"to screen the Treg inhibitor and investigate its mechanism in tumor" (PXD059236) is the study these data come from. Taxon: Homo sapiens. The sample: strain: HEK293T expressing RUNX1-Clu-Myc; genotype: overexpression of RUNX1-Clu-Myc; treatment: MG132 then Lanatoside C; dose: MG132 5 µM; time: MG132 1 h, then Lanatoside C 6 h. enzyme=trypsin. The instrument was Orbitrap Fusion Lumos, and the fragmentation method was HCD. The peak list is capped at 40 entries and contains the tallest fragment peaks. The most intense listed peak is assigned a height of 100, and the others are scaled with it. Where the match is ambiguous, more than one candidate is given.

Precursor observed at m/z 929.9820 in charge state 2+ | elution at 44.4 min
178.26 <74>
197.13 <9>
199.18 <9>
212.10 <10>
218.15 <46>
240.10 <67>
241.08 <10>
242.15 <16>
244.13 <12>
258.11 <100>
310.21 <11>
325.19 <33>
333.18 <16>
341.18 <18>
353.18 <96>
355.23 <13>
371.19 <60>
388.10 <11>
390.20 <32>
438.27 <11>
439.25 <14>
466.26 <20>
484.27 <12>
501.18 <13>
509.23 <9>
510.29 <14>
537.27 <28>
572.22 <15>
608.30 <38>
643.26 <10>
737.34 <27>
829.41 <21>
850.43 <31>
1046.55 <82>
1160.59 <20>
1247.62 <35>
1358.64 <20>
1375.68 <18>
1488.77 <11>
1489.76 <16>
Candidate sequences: {"EQLLQSNPVLEAFGN(deam)AK": "99%"}
Calculated mass: 1857.9472 Da
Mass error: +1.2 ppm
Share of listed intensity explained: 79%
Backbone bonds with an ion: 13 of 16
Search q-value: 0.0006
Order not fixed by the main ion series: E1-Q2, P8-V9, A16-K17
Labelled peaks: b2 (258.11) | b3-H2O (353.18) | y10 (1046.55) | b2-H2O (240.10) | b3 (371.19) | y2 (218.15) | y6 (608.30) | y12 (1247.62) | y4 (390.20) | y8 (850.43) | y5 (537.27) | y7 (737.34) | y11 (1160.59) | b4-H2O (466.26) | y13-NH3 (1358.64) | y13 (1375.68) | y14 isotope (1489.76) | QL internal (242.15) | y3 (333.18) | PVLE internal (439.25) | PVLEA internal (510.29) | QLL internal (355.23) | b4 (484.27) | y14 (1488.77) | PVL internal (310.21) | b2-NH3 (241.08) | NP internal (212.10) | PV internal (197.13)